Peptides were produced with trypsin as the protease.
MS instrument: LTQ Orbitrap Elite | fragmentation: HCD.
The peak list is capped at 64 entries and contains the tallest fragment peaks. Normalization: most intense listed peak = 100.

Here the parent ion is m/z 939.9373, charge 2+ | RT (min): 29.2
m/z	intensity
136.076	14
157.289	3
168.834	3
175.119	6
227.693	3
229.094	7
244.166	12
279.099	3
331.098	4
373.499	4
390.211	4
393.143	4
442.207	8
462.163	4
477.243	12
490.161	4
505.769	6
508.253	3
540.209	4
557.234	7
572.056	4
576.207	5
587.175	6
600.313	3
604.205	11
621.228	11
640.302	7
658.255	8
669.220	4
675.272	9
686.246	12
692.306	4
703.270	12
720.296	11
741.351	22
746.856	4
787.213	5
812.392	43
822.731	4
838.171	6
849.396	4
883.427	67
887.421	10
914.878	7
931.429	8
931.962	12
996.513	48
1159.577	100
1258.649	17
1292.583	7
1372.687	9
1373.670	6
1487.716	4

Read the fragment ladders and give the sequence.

Since the precursor at m/z 939.9373 has charge 2+, its neutral mass is 1877.860 Da.

From the C-terminus, the y series, with water plus one proton (19.018) as its origin:
y1 175.119: +156.101 = R
y3 390.211: +215.092 = tentatively N + T, or Q + S, order unknown
y4 477.243: +87.032 = S
y5 640.302: +163.059 = Y
y6 741.351: +101.049 = T
y7 812.392: +71.041 = A
y8 883.427: +71.035 = A
y9 996.513: +113.086 = L/I
y10 1159.577: +163.064 = Y
y11 1258.649: +99.072 = V
y12 1372.687: +114.038 = N
Difference between MH+ and the last y ion: 506.18 = a stretch that the mass alone does not identify

b ladder from the N-terminus, baseline proton = 1.007:
b2 279.099: +278.092 = tentatively D + Y, or F + M, or M + M(+15.99), order unknown
b3 393.143: +114.044 = N
b5 621.228: +228.085 = tentatively M + P, or N + N, order unknown
b6 720.296: +99.068 = V

Across the two ladders, b 393.143 to the complement of y 1372.687: 114.04 = N

Result: [278.092 Da]NNNVYLAATYS[215.092 Da]R, incomplete where a mass is shown. L is written for L/I.

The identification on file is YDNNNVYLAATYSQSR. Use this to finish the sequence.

278.092: YD, 278.090 by calculation
215.092: QS, 215.091 by calculation
Calculated mass 1877.854 Da; observed 1877.860 Da.

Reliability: 0.99
Interpreted peaks:
immonium Y: 136.076
y1: 175.119
NN internal: 229.094
b2: 279.099
y3: 390.211
b3: 393.143
NNNV internal: 442.207
y4: 477.243
b4-NH3: 490.161
b5-NH3: 604.205
b5: 621.228
y5: 640.302
a6: 692.306
b6-NH3: 703.270
b6: 720.296
y6: 741.351
y7: 812.392
y15-H2O++: 849.396
y8: 883.427
precursor-NH3++: 931.429
y9: 996.513
y10: 1159.577
y11: 1258.649
y12: 1372.687